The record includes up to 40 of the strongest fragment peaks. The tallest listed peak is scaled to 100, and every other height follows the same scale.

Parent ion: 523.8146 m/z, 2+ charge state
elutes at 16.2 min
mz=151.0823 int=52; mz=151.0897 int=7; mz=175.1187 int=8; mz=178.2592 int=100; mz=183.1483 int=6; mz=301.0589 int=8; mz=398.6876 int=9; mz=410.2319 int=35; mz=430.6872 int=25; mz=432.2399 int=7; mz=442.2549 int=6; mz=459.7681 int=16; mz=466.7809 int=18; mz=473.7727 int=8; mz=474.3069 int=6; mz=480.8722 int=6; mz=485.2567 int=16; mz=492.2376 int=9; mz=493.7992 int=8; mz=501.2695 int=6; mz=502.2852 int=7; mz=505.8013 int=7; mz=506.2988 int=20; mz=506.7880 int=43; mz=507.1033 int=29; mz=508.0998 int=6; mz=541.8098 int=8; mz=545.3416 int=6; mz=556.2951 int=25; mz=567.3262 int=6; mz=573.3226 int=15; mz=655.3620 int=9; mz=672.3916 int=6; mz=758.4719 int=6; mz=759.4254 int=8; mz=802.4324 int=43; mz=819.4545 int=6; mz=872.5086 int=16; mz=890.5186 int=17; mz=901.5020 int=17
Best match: KVFVAGRNR, probability 0.99
Mods: none
Error: +0.1 ppm
Cleavages seen: 7 of 8
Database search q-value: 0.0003
From protein: Ran GTPase-activating protein 1 (RANGAP1, P46060)
Species: Homo sapiens
Observed mass: 1045.615 Da
Order taken from the database: G6-R7
Ion assignments: 175.12 is y1 +R | 502.29 is y4 +GRN | 573.32 is y5 +A | 672.39 is y6 +V | 819.45 is y7 +F | 410.23 is y7++ | 459.77 is y8++ +V | 474.31 is b4 | 545.34 is b5 +A | 758.47 is b7 +GR | 872.51 is b8 +N | 485.26 is y4-NH3 | 556.30 is y5-NH3 | 655.36 is y6-NH3 | 802.43 is y7-NH3 | 901.50 is y8-NH3

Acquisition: The sample is from Homo sapiens. Prep note: protease digestion skipped. Acquired on Orbitrap Fusion Lumos with CID.